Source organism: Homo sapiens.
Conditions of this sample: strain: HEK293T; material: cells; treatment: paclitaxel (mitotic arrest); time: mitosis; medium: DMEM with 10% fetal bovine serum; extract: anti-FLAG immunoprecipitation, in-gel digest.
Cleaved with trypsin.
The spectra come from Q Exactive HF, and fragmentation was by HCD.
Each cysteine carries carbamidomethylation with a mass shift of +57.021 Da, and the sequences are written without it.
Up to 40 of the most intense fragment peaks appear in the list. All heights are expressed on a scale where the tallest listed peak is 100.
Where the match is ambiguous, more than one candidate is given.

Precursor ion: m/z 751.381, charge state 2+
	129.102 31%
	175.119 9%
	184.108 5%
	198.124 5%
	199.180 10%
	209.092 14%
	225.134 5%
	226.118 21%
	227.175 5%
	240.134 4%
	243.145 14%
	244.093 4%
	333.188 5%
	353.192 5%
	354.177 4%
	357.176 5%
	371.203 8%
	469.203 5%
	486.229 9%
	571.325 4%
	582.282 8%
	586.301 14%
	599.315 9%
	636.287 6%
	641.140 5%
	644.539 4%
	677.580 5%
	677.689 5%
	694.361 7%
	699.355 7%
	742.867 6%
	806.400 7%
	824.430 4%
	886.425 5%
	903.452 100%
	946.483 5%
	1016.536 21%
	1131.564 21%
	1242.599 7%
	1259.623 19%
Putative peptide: NKQDLPGLSSESAR
How sure: fairly high, 90%
Calculated monoisotopic mass: 1500.7532 Da; Matched intensity: 69%; Backbone bonds with an ion: 8 of 13; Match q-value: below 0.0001; Organism: Homo sapiens
Marked peaks:
	129.102 31% "?"
	175.119 9% "y1"
	184.108 5% "?"
	198.124 5% "?"
	199.180 10% "?"
	209.092 14% "?"
	225.134 5% "b2-H2O"
	226.118 21% "b2-NH3"
	227.175 5% "?"
	240.134 4% "?"
	243.145 14% "b2"
	244.093 4% "internal QD"
	333.188 5% "y3"
	353.192 5% "b3-H2O"
	354.177 4% "b3-NH3"
	357.176 5% "internal QDL"
	371.203 8% "b3"
	469.203 5% "b4-NH3"
	486.229 9% "b4"
	571.325 4% "?"
	582.282 8% "b5-NH3"
	586.301 14% "?"
	599.315 9% "b5"
	636.287 6% "?"
	641.140 5% "?"
	644.539 4% "?"
	677.580 5% "?"
	677.689 5% "?"
	694.361 7% "y13^2"
	699.355 7% "?"
	742.867 6% "parent-NH3^2"
	806.400 7% "y8"
	824.430 4% "?"
	886.425 5% "y9-NH3"
	903.452 100% "y9"
	946.483 5% "?"
	1016.536 21% "y10"
	1131.564 21% "y11"
	1242.599 7% "y12-NH3"
	1259.623 19% "y12"